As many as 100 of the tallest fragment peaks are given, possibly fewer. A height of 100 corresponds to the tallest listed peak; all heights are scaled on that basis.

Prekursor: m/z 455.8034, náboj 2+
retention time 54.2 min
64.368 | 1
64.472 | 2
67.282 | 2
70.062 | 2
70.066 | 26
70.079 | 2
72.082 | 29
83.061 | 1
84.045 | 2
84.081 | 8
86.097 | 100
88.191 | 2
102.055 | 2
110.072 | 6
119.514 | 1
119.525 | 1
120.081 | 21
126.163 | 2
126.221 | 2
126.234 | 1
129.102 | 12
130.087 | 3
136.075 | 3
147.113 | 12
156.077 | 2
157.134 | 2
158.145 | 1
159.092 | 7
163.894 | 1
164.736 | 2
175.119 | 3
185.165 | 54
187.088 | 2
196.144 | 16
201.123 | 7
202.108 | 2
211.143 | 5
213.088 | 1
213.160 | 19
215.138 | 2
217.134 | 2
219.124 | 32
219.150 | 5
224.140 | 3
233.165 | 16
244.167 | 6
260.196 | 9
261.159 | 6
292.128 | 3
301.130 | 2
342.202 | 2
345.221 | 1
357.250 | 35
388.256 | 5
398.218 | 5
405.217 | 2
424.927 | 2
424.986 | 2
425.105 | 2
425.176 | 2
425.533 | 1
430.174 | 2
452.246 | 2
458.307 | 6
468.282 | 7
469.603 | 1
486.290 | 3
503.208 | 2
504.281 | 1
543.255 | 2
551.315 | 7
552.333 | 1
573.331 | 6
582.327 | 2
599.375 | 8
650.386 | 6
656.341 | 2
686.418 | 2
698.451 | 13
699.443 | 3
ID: LVVLEPLK [99%]
Theoretical neutral mass: 909.5899 Da
Mass error: +2.6 ppm
From protein: Probable glutamine--tRNA ligase (GlnRS, Q9Y105)
Position in protein: 572-579
Neutral mass: 909.592 Da
Residues the ladder does not order: L1-V2
Explained peaks:
70.07: imm(P)
72.08: imm(V)
84.05: imm(E-H2O)
84.08: imm(K-NH3)
86.10: imm(L/I)
102.06: imm(E)
129.10: y1-H2O
130.09: y1-NH3
147.11: y1
185.17: a2
211.14: PL internal
213.16: b2
260.20: y2
342.20: VLE internal
357.25: y3
468.28: y4-H2O
486.29: y4
599.38: y5
698.45: y6

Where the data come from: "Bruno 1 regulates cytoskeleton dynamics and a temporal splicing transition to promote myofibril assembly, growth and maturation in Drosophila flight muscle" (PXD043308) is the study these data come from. Organism of origin: Drosophila melanogaster. Sample conditions: material: flight muscle. Cleavage enzyme: trypsin. How were the spectra acquired? On Q Exactive HF, using HCD.